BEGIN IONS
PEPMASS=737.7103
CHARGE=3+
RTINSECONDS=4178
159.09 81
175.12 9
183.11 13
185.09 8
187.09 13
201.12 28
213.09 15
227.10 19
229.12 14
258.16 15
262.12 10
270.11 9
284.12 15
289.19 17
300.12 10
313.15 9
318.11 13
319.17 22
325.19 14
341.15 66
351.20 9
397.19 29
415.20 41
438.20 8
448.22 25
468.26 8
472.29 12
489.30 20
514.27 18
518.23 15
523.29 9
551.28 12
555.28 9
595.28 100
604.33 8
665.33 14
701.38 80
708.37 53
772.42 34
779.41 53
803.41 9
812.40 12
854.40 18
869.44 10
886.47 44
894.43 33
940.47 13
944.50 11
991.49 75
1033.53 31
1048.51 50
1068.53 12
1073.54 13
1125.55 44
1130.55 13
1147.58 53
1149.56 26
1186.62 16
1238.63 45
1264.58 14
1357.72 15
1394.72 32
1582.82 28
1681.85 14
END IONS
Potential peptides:
- ADMLVTWGVLGGAHEAMPTVR, probability 99%
Elemental formula: C97H155N27O28S2 | Precursor mass error: +5.2 ppm | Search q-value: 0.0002 | Protein: Lipoprotein (FUT82_13940, A0A0B7GWM5) | Residues: 121-141 | Neutral mass: 2210.109 Da | Order not shown by the fragments: A1-M3, L4-V5, T6-W7, G8-V9, G12-A13, E15-M17, P18-V20
What each peak is: 159.09 (Imm-W), 1238.63 (y12+), 1125.55 (y11+), 1394.72 (y14+), 1681.85 (y16+), 318.11 (b3+), 940.47 (y8+), 1068.53 (y10+), 472.29 (y4+), 175.12 (y1+), 803.41 (y7+)
Probable co-eluting peptide: GASPSFADLTDTGPDALFESGR [z=3] - 313.15 (b4+), 319.17 (y3+), 448.22 (y4+), 595.28 (y5+), 708.37 (y6+), 779.41 (y7+), 894.43 (y8+), 991.49 (y9+), 1048.51 (y10+), 1149.56 (y11+), 1264.58 (y12+)

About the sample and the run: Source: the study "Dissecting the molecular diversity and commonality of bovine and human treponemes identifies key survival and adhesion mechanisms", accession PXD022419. Sample conditions: organism: Treponema phagedenis; material: cell pellet. Enzyme: trypsin. Spectra were acquired on Q Exactive.